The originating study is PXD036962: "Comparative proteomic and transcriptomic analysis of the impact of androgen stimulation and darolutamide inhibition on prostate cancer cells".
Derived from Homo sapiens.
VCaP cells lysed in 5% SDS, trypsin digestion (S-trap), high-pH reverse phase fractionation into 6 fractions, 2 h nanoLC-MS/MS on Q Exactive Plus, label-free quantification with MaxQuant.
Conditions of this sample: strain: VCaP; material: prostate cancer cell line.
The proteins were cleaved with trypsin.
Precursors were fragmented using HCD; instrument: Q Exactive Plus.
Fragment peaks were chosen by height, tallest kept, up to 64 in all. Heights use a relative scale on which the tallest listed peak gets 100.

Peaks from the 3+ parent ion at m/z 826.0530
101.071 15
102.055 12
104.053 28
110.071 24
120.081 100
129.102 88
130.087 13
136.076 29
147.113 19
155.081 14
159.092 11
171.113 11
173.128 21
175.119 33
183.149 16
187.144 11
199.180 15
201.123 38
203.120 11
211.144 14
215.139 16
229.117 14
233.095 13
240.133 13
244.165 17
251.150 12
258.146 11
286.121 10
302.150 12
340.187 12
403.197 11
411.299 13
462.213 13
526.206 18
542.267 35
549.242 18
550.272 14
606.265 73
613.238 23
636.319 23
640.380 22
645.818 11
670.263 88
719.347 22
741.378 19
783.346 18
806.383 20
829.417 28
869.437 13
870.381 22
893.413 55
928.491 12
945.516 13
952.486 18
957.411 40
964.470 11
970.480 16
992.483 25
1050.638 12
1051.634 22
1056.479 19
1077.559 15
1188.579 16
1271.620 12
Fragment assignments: Imm-Q at 101.07; Imm-E at 102.06; Imm-M at 104.05; Imm-F at 120.08; y1 at 175.12; int SLG-H2O at 240.13; int SLG at 258.15; int PLE at 340.19; int ATMV at 403.20; y4-CH4SO at 462.21; y4 at 526.21; y5-CH4SO at 549.24; b10-H2O(2+) at 550.27; y6-CH4SO at 606.27; y5 at 613.24; b12-H2O(2+) at 636.32; y6 at 670.26; y7-CH4SO at 719.35; b7 at 741.38; y7 at 783.35; y8-CH4SO at 806.38; b8 at 869.44; y8 at 870.38; y9-CH4SO at 893.41; b9-H2O at 952.49; y9 at 957.41; b9 at 970.48; y10-CH4SO at 992.48; y10 at 1056.48; b11 at 1188.58; b12-H2O at 1271.62
Peptide matches:
- GSEKPLEQTFATMVSSLGSGM(ox)M(ox)R: very high, 99%
Mods: oxidation on M21 and oxidation on M22; Elemental formula: C102H170N28O37S3; Calculated monoisotopic mass: 2475.1444 Da; Matched intensity: 57%; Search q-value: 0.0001; Protein's organism: Homo sapiens; Observed mass: 2475.137 Da